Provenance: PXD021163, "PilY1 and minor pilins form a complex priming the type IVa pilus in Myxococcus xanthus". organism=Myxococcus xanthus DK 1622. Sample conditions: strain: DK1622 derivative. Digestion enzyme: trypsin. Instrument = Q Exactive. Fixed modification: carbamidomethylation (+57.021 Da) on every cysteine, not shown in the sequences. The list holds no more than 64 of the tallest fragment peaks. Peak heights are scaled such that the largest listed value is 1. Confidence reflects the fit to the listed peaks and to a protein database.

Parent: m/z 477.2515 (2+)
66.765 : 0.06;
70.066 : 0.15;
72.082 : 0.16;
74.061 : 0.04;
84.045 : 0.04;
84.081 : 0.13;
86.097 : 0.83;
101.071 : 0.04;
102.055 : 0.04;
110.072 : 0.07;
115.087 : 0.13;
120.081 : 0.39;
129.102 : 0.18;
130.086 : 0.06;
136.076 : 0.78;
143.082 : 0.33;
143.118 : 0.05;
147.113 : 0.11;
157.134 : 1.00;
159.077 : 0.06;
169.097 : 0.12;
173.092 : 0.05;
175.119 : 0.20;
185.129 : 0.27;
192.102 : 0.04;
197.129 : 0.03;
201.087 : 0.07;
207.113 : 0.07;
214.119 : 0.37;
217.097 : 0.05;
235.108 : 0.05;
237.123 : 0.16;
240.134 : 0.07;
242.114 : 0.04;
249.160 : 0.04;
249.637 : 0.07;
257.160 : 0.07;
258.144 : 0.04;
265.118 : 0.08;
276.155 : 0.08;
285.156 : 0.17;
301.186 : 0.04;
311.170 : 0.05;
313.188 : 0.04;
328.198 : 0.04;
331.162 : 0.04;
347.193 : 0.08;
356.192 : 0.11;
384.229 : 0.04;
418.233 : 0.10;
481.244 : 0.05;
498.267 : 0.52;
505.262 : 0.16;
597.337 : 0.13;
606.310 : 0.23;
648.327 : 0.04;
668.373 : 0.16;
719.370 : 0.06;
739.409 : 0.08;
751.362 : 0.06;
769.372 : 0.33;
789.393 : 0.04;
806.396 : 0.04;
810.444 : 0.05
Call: ALYTSAAEK (prob. 99%)
Mods: none
Chemical formula: C42H68N10O15
Mass error: +2.0 ppm
Explained intensity: 54%
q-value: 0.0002
Protein: Conserved domain protein (MXAN_1732, Q1DBJ1)
Protein positions: 638-646
Species: Myxococcus xanthus
Residues the ladder does not order: A1-L2
Fragment annotation: 74.06: imm T, 84.05: imm E-H2O, 84.08: imm K-NH3, 86.10: imm L/I, 102.06: imm E, 129.10: y1-H2O, 130.09: y1-NH3, 136.08: imm Y, 147.11: y1, 157.13: a2, 159.08: int. SA, 173.09: int. AE-CO, 185.13: b2, 201.09: int. AE, 237.12: int. YT-CO, 258.14: y2-H2O, 265.12: int. YT, 276.16: y2, 331.16: int. TSAA, 347.19: y3, 418.23: y4, 505.26: y5, 606.31: y6, 751.36: y7-H2O, 769.37: y7
Looks chimeric with: AAAAAVPPER (2+), giving 143.08: b2, 175.12: y1, 214.12: b3, 285.16: b4, 356.19: b5, 498.27: y4, 597.34: y5, 668.37: y6, 739.41: y7, 810.44: y8